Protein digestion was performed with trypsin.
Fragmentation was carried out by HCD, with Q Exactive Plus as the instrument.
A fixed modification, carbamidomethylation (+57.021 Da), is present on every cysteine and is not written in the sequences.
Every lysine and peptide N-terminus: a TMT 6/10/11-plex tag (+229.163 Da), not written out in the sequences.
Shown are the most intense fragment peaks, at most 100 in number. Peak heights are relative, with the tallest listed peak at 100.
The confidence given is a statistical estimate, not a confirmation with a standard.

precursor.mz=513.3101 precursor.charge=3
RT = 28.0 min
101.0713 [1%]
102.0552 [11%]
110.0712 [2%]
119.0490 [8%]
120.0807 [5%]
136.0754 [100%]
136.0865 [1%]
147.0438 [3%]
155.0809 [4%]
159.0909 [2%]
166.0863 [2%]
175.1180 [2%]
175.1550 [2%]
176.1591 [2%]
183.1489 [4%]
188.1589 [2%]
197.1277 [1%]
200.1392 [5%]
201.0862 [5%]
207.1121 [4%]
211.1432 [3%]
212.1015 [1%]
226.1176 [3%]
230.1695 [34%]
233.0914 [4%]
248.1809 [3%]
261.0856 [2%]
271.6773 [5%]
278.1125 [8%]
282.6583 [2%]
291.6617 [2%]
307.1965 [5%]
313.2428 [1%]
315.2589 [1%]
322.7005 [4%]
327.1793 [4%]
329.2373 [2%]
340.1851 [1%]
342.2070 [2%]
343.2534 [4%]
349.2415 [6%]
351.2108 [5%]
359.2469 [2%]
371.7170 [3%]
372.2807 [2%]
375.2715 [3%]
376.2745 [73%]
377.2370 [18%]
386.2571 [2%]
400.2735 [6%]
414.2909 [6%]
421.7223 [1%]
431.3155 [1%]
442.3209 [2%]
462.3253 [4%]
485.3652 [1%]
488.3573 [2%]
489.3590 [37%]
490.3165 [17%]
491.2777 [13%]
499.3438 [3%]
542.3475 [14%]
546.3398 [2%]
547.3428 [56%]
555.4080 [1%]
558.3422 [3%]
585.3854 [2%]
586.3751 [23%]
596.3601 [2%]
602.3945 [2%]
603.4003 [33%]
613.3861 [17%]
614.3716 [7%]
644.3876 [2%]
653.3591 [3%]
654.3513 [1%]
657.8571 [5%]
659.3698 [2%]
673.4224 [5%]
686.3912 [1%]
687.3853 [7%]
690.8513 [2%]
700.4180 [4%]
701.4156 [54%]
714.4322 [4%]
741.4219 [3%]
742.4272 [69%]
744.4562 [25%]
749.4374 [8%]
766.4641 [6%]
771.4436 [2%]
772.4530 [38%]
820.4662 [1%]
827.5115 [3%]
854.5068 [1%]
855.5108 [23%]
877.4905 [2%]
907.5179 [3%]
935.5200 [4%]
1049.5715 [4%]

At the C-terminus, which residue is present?
Lysine, written K.

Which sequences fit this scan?
* FLGPGAYNLK	99%

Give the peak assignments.
| m/z | ion |
|---|---|
| 136.0754 | imm Y |
| 376.2745 | y1 |
| 547.3428 | b3 |
| 701.4156 | b5 |
| 772.4530 | b6 |
| 489.3590 | y2 |
| 230.1695 | whole tag |
| 603.4003 | y3 |
| 744.4562 | a6 |
| 586.3751 | y3-NH3 |
| 377.2370 | b1 |
| 490.3165 | b2 |
| 278.1125 | int YN |
| 749.4374 | y4-NH3 |
| 349.2415 | a1 |
| 766.4641 | y4 |
| 120.0807 | imm F |
| 673.4224 | a5 |
| 935.5200 | b7 |
| 462.3253 | a2 |
| 155.0809 | int GP |
| 907.5179 | a7 |
| 226.1176 | int PGA |
| 877.4905 | y6-NH3 |
| 359.2469 | y1-NH3 |
| 212.1015 | int GPG |
| 820.4662 | y5-NH3 |

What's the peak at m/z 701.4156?
It is b5 at m/z 701.4156: the first 5 residues (FLGPG), charge 1+.

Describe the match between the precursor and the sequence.
The computed m/z is 513.3096; the error is therefore +1.0 ppm.

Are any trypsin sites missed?
Missed sites: 0.

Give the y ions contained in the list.
y1, y2, y3 and y4.